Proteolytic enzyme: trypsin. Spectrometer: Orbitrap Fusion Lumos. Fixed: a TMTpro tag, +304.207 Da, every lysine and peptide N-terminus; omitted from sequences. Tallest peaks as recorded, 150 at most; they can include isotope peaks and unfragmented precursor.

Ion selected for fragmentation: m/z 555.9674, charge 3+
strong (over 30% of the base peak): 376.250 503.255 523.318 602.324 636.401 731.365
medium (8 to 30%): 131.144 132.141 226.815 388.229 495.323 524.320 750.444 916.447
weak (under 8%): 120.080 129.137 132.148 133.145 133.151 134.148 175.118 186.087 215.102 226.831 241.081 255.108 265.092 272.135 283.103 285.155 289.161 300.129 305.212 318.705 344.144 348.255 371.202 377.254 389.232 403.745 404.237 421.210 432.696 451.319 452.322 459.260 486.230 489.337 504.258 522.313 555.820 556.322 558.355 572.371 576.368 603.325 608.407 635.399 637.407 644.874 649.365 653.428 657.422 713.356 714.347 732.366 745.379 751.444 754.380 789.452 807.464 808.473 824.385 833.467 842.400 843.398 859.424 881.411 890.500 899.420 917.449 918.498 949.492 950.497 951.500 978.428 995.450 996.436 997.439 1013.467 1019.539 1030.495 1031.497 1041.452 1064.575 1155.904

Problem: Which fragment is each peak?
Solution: 175.118 (y(1) +R), 289.161 (y(2) +N), 388.229 (y(3) +V), 503.255 (y(4) +D), 602.324 (y(5) +V), 731.365 (y(6) +E), 859.424 (y(7) +Q), 916.447 (y(8) +G), 1030.495 (y(9) +N), 376.250 (b(1) +A), 523.318 (b(2) +F), 636.401 (b(3) +I), 750.444 (b(4) +N), 807.464 (b(5) +G), 1064.575 (b(7) +QE), 272.135 (y(2)-NH3), 371.202 (y(3)-NH3), 486.230 (y(4)-NH3), 713.356 (y(6)-H2O), 842.400 (y(7)-NH3), 421.210 (y(7)-H2O^2), 899.420 (y(8)-NH3), 1013.467 (y(9)-NH3), 789.452 (b(5)-H2O), 918.498 (b(6)-NH3), 348.255 (a(1)), 495.323 (a(2)), 608.407 (a(3)), 186.087 (internal-GQ), 215.102 (internal-VD), 285.155 (internal-ING), 300.129 (internal-NGQ), 344.144 (internal-EVD), 120.080 (immonium F), 305.212 (cleaved tag), 129.137 (reporter ion), 131.144 (reporter ion), 132.141 (reporter ion), 132.148 (reporter ion), 133.145 (reporter ion), 133.151 (reporter ion), 134.148 (reporter ion), 377.254 (b(1) iso1), 389.232 (y(3) iso1), 504.258 (y(4) iso1), 524.320 (b(2) iso1), 603.325 (y(5) iso1), 637.407 (b(3) iso1), 732.366 (y(6) iso1), 751.444 (b(4) iso1), 808.473 (b(5) iso1), 843.398 (y(7)-NH3 iso1), 917.449 (y(8) iso1), 1031.497 (y(9) iso1)

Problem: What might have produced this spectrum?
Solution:
  AFINGQEVDVNR [99%]